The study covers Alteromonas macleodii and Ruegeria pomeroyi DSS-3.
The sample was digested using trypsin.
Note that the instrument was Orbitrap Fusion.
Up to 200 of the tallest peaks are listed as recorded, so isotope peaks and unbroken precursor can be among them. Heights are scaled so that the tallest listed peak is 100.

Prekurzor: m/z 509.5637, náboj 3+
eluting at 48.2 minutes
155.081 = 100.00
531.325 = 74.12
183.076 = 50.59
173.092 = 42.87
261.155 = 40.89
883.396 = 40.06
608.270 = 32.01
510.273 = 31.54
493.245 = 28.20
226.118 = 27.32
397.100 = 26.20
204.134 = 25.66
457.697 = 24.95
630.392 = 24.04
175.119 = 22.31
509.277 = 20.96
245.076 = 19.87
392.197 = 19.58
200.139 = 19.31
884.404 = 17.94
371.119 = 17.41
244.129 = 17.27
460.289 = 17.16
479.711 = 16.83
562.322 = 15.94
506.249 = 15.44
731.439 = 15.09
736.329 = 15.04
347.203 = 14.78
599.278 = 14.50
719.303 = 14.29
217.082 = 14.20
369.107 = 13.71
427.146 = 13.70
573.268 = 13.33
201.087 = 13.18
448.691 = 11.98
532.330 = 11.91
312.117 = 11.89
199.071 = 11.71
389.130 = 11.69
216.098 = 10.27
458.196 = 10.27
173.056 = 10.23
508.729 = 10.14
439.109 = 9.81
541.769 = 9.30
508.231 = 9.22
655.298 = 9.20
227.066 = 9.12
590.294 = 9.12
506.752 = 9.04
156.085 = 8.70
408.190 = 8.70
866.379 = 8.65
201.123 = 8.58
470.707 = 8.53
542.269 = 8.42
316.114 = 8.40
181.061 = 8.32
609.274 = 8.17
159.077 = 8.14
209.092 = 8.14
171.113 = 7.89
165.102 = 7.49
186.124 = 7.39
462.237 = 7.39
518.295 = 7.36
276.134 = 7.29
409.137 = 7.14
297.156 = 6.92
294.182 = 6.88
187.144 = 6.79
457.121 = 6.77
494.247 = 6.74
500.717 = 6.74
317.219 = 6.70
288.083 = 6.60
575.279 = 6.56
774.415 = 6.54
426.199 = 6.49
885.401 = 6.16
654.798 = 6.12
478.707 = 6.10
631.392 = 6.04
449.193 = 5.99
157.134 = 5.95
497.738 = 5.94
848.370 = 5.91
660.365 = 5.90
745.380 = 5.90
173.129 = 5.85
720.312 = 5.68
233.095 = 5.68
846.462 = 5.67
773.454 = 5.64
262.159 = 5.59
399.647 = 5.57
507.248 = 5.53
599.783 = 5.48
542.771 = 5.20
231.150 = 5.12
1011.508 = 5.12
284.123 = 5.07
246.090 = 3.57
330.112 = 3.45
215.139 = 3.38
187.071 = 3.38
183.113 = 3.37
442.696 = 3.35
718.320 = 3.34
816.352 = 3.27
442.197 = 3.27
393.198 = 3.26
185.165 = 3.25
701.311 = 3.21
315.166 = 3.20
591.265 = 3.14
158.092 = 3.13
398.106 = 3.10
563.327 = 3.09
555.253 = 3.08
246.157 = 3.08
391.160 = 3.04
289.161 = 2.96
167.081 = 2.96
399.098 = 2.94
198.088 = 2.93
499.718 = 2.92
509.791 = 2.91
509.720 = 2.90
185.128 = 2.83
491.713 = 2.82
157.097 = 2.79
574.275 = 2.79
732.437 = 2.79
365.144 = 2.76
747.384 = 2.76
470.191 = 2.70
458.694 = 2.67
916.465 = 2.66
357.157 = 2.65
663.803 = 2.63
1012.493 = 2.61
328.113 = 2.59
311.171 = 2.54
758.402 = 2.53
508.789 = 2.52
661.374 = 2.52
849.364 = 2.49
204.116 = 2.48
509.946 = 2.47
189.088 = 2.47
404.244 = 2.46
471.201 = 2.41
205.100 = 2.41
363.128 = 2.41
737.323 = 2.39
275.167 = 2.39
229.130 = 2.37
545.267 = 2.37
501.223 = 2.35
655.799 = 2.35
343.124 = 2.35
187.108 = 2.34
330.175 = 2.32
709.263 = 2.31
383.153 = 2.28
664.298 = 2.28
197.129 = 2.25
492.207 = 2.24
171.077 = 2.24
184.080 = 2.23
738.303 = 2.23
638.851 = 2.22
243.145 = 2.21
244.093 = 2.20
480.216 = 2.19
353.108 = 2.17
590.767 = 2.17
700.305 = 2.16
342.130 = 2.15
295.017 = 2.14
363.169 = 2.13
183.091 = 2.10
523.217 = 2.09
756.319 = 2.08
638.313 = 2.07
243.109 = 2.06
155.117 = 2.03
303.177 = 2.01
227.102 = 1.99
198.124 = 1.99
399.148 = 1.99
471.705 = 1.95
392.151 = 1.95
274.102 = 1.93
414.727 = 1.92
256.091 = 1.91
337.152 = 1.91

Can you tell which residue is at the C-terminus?
That is lysine (K).

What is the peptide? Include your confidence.
EAEDAKFQDTMNK
Conf.: 0.99

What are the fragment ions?
173.09 = a2, 183.08 = b2-H2O, 184.08 = b2-H2O 13C, 201.09 = b2, 243.15 = y2-H2O, 244.13 = y2-NH3, 261.16 = y2, 262.16 = y2 13C, 312.12 = b3-H2O, 315.17 = internal-DAK, 316.11 = internal-AED, 391.16 = internal-FQD, 392.20 = y3, 393.20 = y3 13C, 427.15 = b4-H2O, 442.20 = y7++, 442.70 = y7++ 13C, 462.24 = internal-DAKF, 492.21 = internal-FQDT, 493.25 = y4, 494.25 = y4 13C, 497.74 = y8-NH3++, 506.25 = y8++, 506.75 = y8++ 13C, 541.77 = y9++, 542.27 = y9++ 13C, 542.77 = y9++ 13C2, 590.77 = y10-NH3++, 591.27 = y10-NH3++ 13C, 599.28 = y10++, 599.78 = y10++ 13C, 608.27 = y5, 609.27 = y5 13C, 654.80 = y11-H2O++, 655.30 = y11-NH3++, 655.80 = y11-NH3++ 13C, 663.80 = y11++, 718.32 = y6-H2O, 719.30 = y6-NH3, 720.31 = y6-NH3 13C, 736.33 = y6, 866.38 = y7-NH3, 883.40 = y7, 884.40 = y7 13C, 885.40 = y7 13C2